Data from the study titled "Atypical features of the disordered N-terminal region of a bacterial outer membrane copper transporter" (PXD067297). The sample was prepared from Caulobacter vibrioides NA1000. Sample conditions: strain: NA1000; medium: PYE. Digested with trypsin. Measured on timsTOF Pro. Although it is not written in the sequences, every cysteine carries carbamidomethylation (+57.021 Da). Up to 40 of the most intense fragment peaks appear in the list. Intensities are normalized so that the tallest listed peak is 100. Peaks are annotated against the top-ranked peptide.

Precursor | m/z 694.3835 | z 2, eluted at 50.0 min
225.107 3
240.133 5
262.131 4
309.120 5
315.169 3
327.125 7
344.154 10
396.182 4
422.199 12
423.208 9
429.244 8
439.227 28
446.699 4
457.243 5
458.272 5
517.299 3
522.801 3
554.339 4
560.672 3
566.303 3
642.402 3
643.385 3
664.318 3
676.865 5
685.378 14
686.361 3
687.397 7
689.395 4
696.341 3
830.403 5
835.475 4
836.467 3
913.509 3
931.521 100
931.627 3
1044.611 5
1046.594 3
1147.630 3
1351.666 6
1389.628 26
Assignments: 315.169 y3-H2O+, 327.125 b4-NH3+, 344.154 b4+, 429.244 a5+, 439.227 b5-H2O+, 457.243 b5+, 517.299 y5+, 522.801 y10++, 685.378 precursor-H2O++, 687.397 y7+, 913.509 y9-H2O+, 931.521 y9+, 1044.611 y10+
Possible sequences:
1. GNATLPFGLALADK	0.80
2. another sequence or form	0.20